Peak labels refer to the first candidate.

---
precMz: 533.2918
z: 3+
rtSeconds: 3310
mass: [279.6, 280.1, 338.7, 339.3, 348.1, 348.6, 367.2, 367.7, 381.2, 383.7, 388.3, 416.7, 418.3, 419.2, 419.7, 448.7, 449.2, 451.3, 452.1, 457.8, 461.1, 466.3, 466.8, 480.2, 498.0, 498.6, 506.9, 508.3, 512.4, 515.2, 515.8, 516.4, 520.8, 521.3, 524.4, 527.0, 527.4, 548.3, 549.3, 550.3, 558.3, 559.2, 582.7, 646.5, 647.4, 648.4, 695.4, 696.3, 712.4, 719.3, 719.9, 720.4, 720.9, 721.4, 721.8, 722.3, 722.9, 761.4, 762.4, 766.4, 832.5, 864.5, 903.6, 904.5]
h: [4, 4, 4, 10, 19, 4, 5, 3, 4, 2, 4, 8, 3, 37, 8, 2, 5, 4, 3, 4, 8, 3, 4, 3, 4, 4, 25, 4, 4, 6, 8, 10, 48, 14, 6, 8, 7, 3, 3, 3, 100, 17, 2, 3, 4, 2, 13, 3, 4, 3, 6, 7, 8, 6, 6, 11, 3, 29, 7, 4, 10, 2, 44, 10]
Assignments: 339.3 (y6-H2O++); 348.1 (y6++); 383.7 (y7++); 416.7 (b5++); 418.3 (b1); 419.2 (y8++); 461.1 (y4); 520.8 (b7++); 558.3 (y5); 559.2 (y5 M+1); 646.5 (b3); 695.4 (y6); 696.3 (y6 M+1); 712.4 (b11++); 761.4 (b4); 762.4 (b4 M+1); 766.4 (y7); 832.5 (b5); 903.6 (b6); 904.5 (b6 M+1)
Interpretation: (+304.21)-LDLDAAHPQTGR (confidence 99%)
Modifications: a TMTpro tag on the N-terminus
Chemical formula: C62[13C]7H113N19[15N]2O22
Error: -0.6 ppm
Cleavages seen: 8 of 11
Organism: Streptomyces formicae
Precursor neutral mass: 1596.854 Da
Specificity: one end was not made by the enzyme
Stretches of unproven order: D2-L3, Q9-G11

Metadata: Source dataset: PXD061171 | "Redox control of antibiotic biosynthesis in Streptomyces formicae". Derived from Streptomyces formicae. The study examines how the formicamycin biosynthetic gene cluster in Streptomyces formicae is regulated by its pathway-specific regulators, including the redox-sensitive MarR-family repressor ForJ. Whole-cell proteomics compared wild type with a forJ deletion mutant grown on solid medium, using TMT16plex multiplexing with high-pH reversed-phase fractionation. Peptides were generated by digestion with trypsin. These are CID spectra acquired on Orbitrap Eclipse. Fragment m/z values are accurate only to about 0.5.